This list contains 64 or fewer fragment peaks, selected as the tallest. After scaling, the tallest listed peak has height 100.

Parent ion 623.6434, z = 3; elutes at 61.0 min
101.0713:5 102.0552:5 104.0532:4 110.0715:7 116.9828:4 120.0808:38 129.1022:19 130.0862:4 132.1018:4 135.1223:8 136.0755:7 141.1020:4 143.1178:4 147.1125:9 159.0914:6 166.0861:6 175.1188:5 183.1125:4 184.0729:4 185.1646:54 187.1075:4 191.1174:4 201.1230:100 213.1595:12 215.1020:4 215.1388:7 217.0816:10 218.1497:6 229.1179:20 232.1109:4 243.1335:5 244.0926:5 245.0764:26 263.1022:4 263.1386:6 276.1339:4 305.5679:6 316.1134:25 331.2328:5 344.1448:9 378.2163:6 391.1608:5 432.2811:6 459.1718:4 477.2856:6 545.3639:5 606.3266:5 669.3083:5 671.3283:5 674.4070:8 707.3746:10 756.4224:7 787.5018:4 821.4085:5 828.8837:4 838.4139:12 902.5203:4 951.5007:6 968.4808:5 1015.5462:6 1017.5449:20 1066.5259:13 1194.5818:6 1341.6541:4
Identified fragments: 147.1125 y1, 378.2163 y3, 477.2856 y4, 606.3266 y5, 707.3746 y6, 838.4139 y7, 951.5007 y8, 1066.5259 y9, 1194.5818 y10, 1341.6541 y11, 671.3283 y11++, 828.8837 y14++, 213.1595 b2, 129.1022 y1-H2O, 130.0862 y1-NH3, 185.1646 a2, 316.1134 internal DEA, 344.1448 internal VDE, 391.1608 internal FQD, 101.0713 Imm-Q, 102.0552 Imm-E, 104.0532 Imm-M, 120.0808 Imm-F
Rank 1: LVDEAFQDLMTEVCKK
Confidence: near certain
Elemental formula: C81H133N19O27S2 | Theoretical neutral mass: 1867.9060 Da | Cleavages seen: 11 of 15 | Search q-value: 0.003 | Protein match: Myomesin-1 (Myom1, Q62234) | Residues: 1425-1440 | Protein's organism: Mus musculus

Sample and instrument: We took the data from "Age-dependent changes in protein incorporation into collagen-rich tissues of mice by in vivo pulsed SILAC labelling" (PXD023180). Organism: Mus musculus. The sample: treatment: pulsed SILAC heavy lysine diet. Protease: trypsin. Fragmented by HCD.